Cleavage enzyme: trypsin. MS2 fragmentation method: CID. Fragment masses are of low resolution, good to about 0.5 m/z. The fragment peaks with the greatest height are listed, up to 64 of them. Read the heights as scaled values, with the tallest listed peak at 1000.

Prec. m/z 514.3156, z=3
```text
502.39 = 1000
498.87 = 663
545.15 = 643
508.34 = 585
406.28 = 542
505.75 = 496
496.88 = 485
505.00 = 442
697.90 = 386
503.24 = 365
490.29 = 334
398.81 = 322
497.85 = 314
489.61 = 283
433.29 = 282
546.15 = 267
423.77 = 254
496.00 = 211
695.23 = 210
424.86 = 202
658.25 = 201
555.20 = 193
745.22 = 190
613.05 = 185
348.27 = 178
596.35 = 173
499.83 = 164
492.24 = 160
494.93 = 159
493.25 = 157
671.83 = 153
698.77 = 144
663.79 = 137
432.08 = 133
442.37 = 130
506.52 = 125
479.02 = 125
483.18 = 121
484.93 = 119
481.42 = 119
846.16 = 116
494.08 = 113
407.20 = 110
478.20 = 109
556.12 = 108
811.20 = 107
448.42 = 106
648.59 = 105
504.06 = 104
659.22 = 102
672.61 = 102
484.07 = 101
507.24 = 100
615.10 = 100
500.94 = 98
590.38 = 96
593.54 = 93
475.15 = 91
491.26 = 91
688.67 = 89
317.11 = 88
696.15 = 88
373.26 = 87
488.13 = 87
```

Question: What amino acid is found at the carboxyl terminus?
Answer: Lysine, symbol K.

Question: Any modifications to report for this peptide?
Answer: No.

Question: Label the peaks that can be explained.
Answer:
m/z 317.11: y3 +GLK
m/z 432.08: y4 +D
m/z 545.15: y5 +I
m/z 658.25: y6 +I
m/z 745.22: y7 +S
m/z 373.26: y7++
m/z 423.77: y8++ +T
m/z 596.35: b6
m/z 695.23: b7 +V
m/z 348.27: b7++
m/z 398.81: b8++ +T
m/z 442.37: b9++ +S
m/z 498.87: b10++ +I
m/z 555.20: b11++ +I
m/z 613.05: b12++ +D
m/z 697.90: b14++ +GL
m/z 508.34: precursor-H2O+++
m/z 546.15: y5 M+1
m/z 659.22: y6 M+1
m/z 696.15: b7 M+1

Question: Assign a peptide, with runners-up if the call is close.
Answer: KVPLSAVTSIIDGLK 99%

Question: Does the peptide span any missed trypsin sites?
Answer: The number of missed sites is 1: after K1.

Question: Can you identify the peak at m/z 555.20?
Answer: At m/z 555.20: b11++, corresponding to the first 11 residues (KVPLSAVTSII), charge 2+.

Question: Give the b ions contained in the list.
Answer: b6, b7, b8, b9, b10, b11, b12 and b14.